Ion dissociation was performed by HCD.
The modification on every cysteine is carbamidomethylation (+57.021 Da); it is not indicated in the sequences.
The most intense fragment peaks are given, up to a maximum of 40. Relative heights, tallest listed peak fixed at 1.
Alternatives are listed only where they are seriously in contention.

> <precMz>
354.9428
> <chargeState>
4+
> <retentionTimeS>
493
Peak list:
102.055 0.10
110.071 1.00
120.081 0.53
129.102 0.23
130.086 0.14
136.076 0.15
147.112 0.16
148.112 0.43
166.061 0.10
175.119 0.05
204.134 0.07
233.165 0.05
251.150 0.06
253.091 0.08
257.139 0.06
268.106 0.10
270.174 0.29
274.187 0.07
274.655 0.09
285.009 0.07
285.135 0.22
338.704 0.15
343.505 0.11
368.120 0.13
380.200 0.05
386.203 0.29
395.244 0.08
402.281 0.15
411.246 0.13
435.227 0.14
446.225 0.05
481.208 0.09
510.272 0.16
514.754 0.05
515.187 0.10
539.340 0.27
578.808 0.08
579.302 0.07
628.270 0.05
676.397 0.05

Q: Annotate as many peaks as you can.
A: y1 +K (147.112), y3 +VR (402.281), y4 +H (539.340), y4++ (270.174), y5 +H (676.397), y5++ (338.704), y6++ +I (395.244), y8++ +DD (510.272), y9+++ +H (386.203), y10+++ +F (435.227), b5 (628.270), y1-H2O (129.102), y1-NH3 (130.086), a2 (233.165), IH internal (251.150), HD internal (253.091), FH-CO internal (257.139), FH internal (285.135), HDD internal (368.120), FHDD internal (515.187), imm H (110.071), imm F (120.081)

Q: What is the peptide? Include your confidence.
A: LFHDDIHHVRK [0.99]

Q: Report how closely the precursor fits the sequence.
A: The calculated m/z equals 354.9428; accordingly, the error equals -0.1 ppm.

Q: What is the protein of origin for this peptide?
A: 11-beta-hydroxysteroid dehydrogenase 1 (HSD11B1, P28845), residues 128 to 138.

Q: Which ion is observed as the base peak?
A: m/z 110.071: imm H, the immonium ion of histidine.